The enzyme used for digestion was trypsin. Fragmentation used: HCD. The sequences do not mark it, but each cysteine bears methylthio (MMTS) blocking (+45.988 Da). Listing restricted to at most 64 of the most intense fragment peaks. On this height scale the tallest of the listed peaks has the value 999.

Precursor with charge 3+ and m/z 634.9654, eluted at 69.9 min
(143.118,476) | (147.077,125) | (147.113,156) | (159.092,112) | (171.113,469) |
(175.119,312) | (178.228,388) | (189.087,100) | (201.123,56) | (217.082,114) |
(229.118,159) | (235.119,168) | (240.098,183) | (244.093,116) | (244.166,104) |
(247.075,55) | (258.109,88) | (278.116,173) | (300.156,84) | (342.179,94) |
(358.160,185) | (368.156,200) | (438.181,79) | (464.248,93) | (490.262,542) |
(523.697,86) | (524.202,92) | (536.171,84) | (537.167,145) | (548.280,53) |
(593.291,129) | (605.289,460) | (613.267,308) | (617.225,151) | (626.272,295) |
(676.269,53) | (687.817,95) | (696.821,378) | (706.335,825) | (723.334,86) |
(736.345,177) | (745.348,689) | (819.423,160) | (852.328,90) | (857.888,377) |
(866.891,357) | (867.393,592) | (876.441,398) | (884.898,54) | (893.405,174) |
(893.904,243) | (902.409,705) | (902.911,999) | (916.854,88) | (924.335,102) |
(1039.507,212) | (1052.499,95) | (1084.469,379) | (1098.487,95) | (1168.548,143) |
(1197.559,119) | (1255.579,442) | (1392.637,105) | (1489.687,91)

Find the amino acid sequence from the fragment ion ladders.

Precursor (3+) at m/z 634.9654: neutral mass 1901.874 Da.

Take water plus a proton (19.018) as the start and read the y series from the C-terminus:
y1 175.119: +156.101 = R
y ion 490.262: +315.143 = a gap, left open
y ion 605.289: +115.027 = D
y ion 706.335: +101.046 = T
y ion 819.423: +113.088 = L/I
y ion 876.441: +57.018 = G
y ion 1039.507: +163.066 = Y
y ion 1168.548: +129.041 = E
y ion 1255.579: +87.031 = S
y ion 1392.637: +137.058 = H
y ion 1489.687: +97.050 = P
Last y -> MH+ (whole peptide): 413.19 = a gap, left open

b-ion series, N-terminus onward, starting at 1.007 (a proton):
b2 171.113: +170.106 = a mass that would fit A + V, or G + L/I
b3 300.156: +129.043 = E
b ion 1084.469: +784.313 = a gap, left open
b ion 1197.559: +113.090 = L/I

Joining the ladders at b 300.156 and y 1489.687: 114.05 = N

Partial sequence: {170.106}ENPHSEYGLTD{315.143}R. L is written for L/I.

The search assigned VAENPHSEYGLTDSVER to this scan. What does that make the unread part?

170.106 = VA (calculated 170.106)
315.143 = SVE (calculated 315.143)
The peptide's calculated mass is 1901.876 Da.

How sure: very strong, 99%
What each peak is:
a2 143.12
b2 171.11
y1 175.12
SE-CO internal 189.09
VE-CO internal 201.12
SE internal 217.08
VE internal 229.12
PH internal 235.12
EN internal 244.09
b3 300.16
y4 490.26
y5 605.29
y12-H2O++ 687.82
y12++ 696.82
y6 706.34
y13-H2O++ 736.35
y13++ 745.35
y7 819.42
y15-H2O++ 857.89
y15++ 866.89
y15++ isotope 867.39
y8 876.44
y16-H2O++ 893.41
y16-NH3++ 893.90
y16++ 902.41
y16++ isotope 902.91
y9 1039.51
b10 1084.47
y10 1168.55
b11 1197.56
y11 1255.58
y12 1392.64
y13 1489.69